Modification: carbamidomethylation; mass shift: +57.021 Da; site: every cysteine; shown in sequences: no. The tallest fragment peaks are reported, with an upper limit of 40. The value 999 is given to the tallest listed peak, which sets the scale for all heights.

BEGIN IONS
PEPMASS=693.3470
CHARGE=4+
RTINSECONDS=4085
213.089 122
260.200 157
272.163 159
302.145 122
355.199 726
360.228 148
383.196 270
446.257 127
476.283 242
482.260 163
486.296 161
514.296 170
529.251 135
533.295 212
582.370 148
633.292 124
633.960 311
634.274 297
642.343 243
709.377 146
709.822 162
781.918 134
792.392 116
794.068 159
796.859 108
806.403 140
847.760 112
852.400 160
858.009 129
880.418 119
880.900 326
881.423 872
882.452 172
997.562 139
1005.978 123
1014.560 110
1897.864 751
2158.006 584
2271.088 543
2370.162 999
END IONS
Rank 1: ETAVVIFLHGLGDTGHGWADAM(+15.99)TSIR (very likely, 90%)
Precursor error: +1.6 ppm
Explained intensity: 49%
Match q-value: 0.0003
Order not shown by the fragments: E1-V4, L11-D13, T14-W18, A19-M22, T23-R26
Peaks accounted for: 2370.162 y22, 1897.864 y18, 2158.006 y20, 2271.088 y21, 880.900 y17²⁺, 383.196 b4-H2O, 476.283 y4, 482.260 b5-H2O, 709.822 y13²⁺, 852.400 y16²⁺, 272.163 int TAV, 360.228 int VIF, 633.292 y18³⁺, 1005.978 y19²⁺, 213.089 b2-H2O, 880.418 y8

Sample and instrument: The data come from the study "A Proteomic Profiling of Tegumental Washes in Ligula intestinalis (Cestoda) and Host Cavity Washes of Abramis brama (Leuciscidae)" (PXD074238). Experimental condition: extract: PBS wash with protease inhibitors. Proteins were digested with trypsin. Source instrument: timsTOF Pro.